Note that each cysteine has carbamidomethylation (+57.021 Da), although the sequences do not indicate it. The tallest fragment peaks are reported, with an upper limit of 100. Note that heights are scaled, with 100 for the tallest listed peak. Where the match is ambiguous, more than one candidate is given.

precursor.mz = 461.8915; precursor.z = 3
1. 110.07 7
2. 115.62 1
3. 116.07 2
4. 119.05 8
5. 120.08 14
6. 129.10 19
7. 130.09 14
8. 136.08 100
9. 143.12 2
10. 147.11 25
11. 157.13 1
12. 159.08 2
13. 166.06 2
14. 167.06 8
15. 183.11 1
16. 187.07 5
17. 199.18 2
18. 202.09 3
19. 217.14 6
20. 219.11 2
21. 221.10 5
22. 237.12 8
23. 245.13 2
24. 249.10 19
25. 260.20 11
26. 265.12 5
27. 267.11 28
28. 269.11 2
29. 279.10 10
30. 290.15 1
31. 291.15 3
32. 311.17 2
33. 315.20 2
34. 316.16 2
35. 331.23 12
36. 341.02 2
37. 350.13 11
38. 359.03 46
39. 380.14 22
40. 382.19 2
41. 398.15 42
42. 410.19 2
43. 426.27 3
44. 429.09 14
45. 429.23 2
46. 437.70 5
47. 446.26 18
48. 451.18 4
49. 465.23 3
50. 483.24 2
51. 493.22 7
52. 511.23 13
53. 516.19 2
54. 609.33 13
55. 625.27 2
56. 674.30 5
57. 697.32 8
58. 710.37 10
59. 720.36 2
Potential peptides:
#1 EHMIYTYDALK	99%
Formula: C63H94N14O19S
Error: -1.0 ppm
Share of listed intensity explained: 74%
Bonds covered: 9 of 10
Protein match: Uncharacterized protein (LOC101262892, A0A3Q7J3G4)
Protein positions: 154-164
Neutral mass: 1382.653 Da
Order taken from the database: E1-H2
Labelled peaks: 110.07 -> immonium H, 129.10 -> y_1-18, 130.09 -> y_1-17, 136.08 -> immonium Y, 147.11 -> y_1, 159.08 -> internal DA-28, 187.07 -> internal DA, 217.14 -> internal MI-28, 237.12 -> internal YT-28, 245.13 -> internal MI, 249.10 -> b_2-18, 260.20 -> y_2, 265.12 -> internal YT, 267.11 -> b_2, 269.11 -> internal HM, 279.10 -> internal YD, 331.23 -> y_3, 350.13 -> internal YDA, 380.14 -> b_3-18, 382.19 -> internal HMI, 398.15 -> b_3, 429.23 -> y_4-17, 446.26 -> y_4, 451.18 -> internal TYDA, 483.24 -> a_4, 493.22 -> b_4-18, 511.23 -> b_4, 609.33 -> y_5, 674.30 -> b_5, 710.37 -> y_6

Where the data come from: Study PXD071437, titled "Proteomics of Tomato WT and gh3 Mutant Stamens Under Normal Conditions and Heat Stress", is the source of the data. Organism: Solanum lycopersicum. The digesting enzyme was trypsin. MS instrument: Q Exactive.